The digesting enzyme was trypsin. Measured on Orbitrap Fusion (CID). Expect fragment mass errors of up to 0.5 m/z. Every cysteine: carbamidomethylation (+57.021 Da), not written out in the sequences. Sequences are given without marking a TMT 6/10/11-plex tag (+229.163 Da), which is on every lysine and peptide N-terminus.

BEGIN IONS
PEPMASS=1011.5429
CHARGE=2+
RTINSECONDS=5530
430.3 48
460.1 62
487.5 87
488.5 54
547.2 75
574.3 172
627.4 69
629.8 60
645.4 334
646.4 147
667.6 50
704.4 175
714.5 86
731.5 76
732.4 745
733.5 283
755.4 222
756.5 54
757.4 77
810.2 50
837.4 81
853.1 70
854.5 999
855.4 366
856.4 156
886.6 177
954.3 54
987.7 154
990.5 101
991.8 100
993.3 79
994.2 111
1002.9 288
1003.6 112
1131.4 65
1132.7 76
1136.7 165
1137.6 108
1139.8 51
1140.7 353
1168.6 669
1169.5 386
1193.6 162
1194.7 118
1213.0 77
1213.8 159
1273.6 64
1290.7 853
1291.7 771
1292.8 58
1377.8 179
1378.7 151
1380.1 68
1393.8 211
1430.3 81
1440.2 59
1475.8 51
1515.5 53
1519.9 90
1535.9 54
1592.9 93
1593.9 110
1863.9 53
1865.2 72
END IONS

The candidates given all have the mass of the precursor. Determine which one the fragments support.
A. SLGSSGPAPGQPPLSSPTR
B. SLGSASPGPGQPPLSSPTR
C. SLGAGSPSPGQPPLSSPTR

Result: B, SLGSASPGPGQPPLSSPTR.

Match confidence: 99%
Peaks accounted for:
| m/z | ion |
|---|---|
| 547.2 | y5 |
| 757.4 | y7 |
| 854.5 | y8 |
| 1136.7 | y11 |
| 1193.6 | y12 |
| 1290.7 | y13 |
| 1377.8 | y14 |
| 1535.9 | y16 |
| 1592.9 | y17 |
| 430.3 | b2 |
| 487.5 | b3 |
| 574.3 | b4 |
| 645.4 | b5 |
| 732.4 | b6 |
| 886.6 | b8 |
| 1168.6 | b11 |
| 1475.8 | b14 |
| 1273.6 | y13-17 |
| 627.4 | b5-18 |
| 714.5 | b6-18 |
| 704.4 | a6 |
| 1140.7 | a11 |
| 1002.9 | precursor-18^2 |
| 646.4 | b5 13C |
| 733.5 | b6 13C |
| 855.4 | y8 13C |
| 1137.6 | y11 13C |
| 1169.5 | b11 13C |
| 1194.7 | y12 13C |
| 1291.7 | y13 13C |
| 1378.7 | y14 13C |
| 1593.9 | y17 13C |